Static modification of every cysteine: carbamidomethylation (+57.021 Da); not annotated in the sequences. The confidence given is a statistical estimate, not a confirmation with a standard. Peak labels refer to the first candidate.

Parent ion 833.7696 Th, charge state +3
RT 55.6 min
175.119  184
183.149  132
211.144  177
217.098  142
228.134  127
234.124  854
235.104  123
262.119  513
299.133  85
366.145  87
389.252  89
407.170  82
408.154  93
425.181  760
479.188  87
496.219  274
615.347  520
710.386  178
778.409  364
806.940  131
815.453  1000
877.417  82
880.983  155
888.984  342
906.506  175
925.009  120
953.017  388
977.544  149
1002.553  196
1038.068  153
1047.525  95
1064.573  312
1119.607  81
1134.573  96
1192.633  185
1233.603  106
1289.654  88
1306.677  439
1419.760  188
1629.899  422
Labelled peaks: 175.12 is y1 | 183.15 is internal-PL-CO | 211.14 is internal-PL | 228.13 is internal-LN | 234.12 is a2 | 262.12 is b2 | 389.25 is y3 | 407.17 is b3-H2O | 408.15 is b3-NH3 | 425.18 is b3 | 479.19 is b4-NH3 | 496.22 is b4 | 615.35 is y5 | 710.39 is y12^2 | 778.41 is y6 | 806.94 is y14-NH3^2 | 815.45 is y14^2 | 888.98 is y15^2 | 906.51 is y7 | 953.02 is y17^2 | 977.54 is y8 | 1002.55 is y18^2 | 1038.07 is y19^2 | 1047.53 is b19-NH3^2 | 1064.57 is y9 | 1119.61 is y20^2 | 1192.63 is y10 | 1306.68 is y11 | 1419.76 is y12 | 1629.90 is y14
Peptide matches:
- NFYAVGAFPLLNQSAKYPELTR (0.99)
Formula: C117H175N29O32
Error: -3.5 ppm
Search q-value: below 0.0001
Protein match: Leucine-binding protein domain-containing protein (FRAAL3824, Q0RJ46)
Location: 228-249
Taxon: Frankia alni
Order taken from the database: N1-F2, G6-A7, P9-L10, P18-E19, L20-T21

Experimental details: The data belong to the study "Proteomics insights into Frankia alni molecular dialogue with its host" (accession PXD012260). The analysed material came from Frankia alni ACN14a. Proteomic profiling of the nitrogen-fixing actinobacterium Frankia alni ACN14a to define proteins involved in its molecular dialogue with its actinorhizal plant host. The sample: strain: ACN14a. enzyme=trypsin. The mass spectrometer used for acquisition was Q Exactive.